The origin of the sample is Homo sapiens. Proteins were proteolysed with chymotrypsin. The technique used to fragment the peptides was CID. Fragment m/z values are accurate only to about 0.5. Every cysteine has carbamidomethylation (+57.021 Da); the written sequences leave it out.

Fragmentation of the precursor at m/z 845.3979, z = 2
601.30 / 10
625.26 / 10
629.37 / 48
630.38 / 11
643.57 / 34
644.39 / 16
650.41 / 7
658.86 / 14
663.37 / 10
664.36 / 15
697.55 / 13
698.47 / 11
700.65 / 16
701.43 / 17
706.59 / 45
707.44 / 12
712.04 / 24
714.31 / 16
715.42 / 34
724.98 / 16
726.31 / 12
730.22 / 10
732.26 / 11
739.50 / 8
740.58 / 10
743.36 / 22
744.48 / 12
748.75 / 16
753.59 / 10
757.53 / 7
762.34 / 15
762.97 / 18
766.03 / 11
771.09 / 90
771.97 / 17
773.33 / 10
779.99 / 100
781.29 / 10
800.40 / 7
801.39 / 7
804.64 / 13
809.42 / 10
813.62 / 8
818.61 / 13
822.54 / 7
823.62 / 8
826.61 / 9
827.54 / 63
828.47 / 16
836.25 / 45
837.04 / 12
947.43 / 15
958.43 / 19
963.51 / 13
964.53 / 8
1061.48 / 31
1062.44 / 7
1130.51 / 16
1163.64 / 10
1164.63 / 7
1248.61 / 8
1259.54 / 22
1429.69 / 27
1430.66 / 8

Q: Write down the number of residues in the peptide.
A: Length: 16 residues.

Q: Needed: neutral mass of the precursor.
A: M = (m/z − 1.00728) × 2 = 1688.781 Da.

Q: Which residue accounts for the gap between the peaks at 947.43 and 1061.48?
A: With a residue mass of 114.04, asparagine (N) matches the gap of 114.05.

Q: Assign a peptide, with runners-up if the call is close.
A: CAARAVNTNGDEGLEL, almost certain, 99%

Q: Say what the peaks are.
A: 601.30 a6; 629.37 b6; 630.38 b6 13C; 714.31 y7-H2O; 715.42 a7 or b14^2; 726.31 b7-NH3; 732.26 y7; 743.36 b7; 744.48 b7 13C; 779.99 b15^2; 836.25 prec-H2O^2; 947.43 y9; 958.43 b9; 1061.48 y10; 1062.44 y10 13C; 1130.51 b11; 1259.54 b12; 1429.69 b14; 1430.66 b14 13C

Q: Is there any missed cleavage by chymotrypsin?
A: The sequence shows 1: after L14.